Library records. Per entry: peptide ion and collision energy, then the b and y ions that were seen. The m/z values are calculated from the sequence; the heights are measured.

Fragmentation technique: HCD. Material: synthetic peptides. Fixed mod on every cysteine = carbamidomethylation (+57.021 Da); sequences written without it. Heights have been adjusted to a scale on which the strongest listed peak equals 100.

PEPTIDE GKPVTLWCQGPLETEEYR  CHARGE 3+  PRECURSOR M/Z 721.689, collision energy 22
175.119|8 "y1"
186.124|53 "b2"
283.176|1 "b3"
338.182|19 "y2"
349.161|4 "y5++"
382.245|24 "b4"
391.732|3 "b7++"
413.682|3 "y6++"
467.225|14 "y3"
471.747|11 "b8++"
483.293|15 "b5"
518.751|100 "y8++"
535.776|14 "b9++"
547.262|64 "y9++"
564.287|29 "b10++"
596.267|26 "y4"
596.377|33 "b6"
611.291|21 "y10++"
612.813|6 "b11++"
669.355|16 "b12++"
691.306|59 "y11++"
697.315|86 "y5"
733.877|30 "b13++"
782.456|31 "b7"
784.346|38 "y12++"
826.358|62 "y6"
840.888|13 "y13++"
848.922|4 "b15++"
891.412|18 "y14++"
913.443|5 "b16++"
939.442|17 "y7"
942.487|19 "b8"
989.472|52 "y16++"
994.975|1 "b17++"
1036.495|56 "y8"
1053.520|1 "y17++"
1070.545|23 "b9"
1093.516|53 "y9"
1127.567|32 "b10"
1221.575|13 "y10"
1337.703|2 "b12"
1381.605|3 "y11"
1567.685|1 "y12"

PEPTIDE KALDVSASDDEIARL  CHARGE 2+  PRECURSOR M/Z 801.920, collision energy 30
132.102|7 "y1"
200.139|15 "b2"
288.203|5 "y2"
313.223|22 "b3"
343.198|6 "b7++"
359.240|7 "y3"
428.250|38 "b4"
472.324|5 "y4"
527.319|33 "b5"
601.367|21 "y5"
614.351|9 "b6"
685.388|12 "b7"
716.394|31 "y6"
736.373|35 "b14++"
831.421|8 "y7"
887.447|6 "b9"
918.453|30 "y8"
989.490|39 "y9"
1002.474|10 "b10"
1076.522|100 "y10"
1175.590|37 "y11"
1290.617|35 "y12"
1403.701|19 "y13"
1474.738|11 "y14"

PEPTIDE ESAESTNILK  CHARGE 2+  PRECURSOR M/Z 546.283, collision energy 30
147.113|36 "y1"
217.082|18 "b2"
260.197|29 "y2"
288.119|8 "b3"
373.281|8 "y3"
417.162|3 "b4"
487.324|10 "y4"
588.372|30 "y5"
675.404|100 "y6"
804.446|42 "y7"
875.483|38 "y8"
962.515|9 "y9"

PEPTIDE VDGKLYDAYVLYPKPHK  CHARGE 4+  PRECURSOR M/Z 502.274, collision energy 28
147.113|8 "y1"
215.103|10 "b2"
303.690|6 "y5++"
381.224|12 "y3"
382.222|4 "y9+++"
385.221|10 "y6++"
396.200|4 "b7++"
431.719|2 "b8++"
441.763|6 "y7++"
491.298|9 "y8++"
513.251|6 "b9++"
572.829|9 "y9++"
597.998|32 "y15+++"
606.372|37 "y5"
608.348|9 "y10++"
619.327|3 "b11++"
636.340|100 "y16+++"
665.861|4 "y11++"
747.393|13 "y12++"
769.436|18 "y6"
791.393|4 "b7"
803.935|15 "y13++"
862.430|6 "b8"
882.520|12 "y7"
981.588|3 "y8"
1025.494|10 "b9"

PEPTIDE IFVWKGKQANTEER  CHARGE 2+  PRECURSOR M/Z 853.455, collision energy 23
175.119|22 "y1"
261.160|38 "b2"
304.162|28 "y2"
360.228|37 "b3"
546.307|22 "b4"
673.844|64 "y11++"
719.332|13 "y6"
723.378|46 "y12++"
796.913|15 "y13++"
847.390|30 "y7"
975.485|12 "y8"
1032.507|100 "y9"
1160.602|28 "y10"
1346.681|16 "y11"

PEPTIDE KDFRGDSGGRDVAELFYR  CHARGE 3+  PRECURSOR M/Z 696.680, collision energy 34
175.119|100 "y1"
244.129|5 "b2"
538.765|8 "b10++"
596.279|11 "b11++"
598.335|16 "y4"
685.347|61 "y12++"
719.347|14 "b6"
727.377|13 "y5"
745.853|25 "b14++"
771.371|22 "y14++"
798.414|13 "y6"
802.395|14 "b15++"
875.929|12 "b16++"
897.483|10 "y7"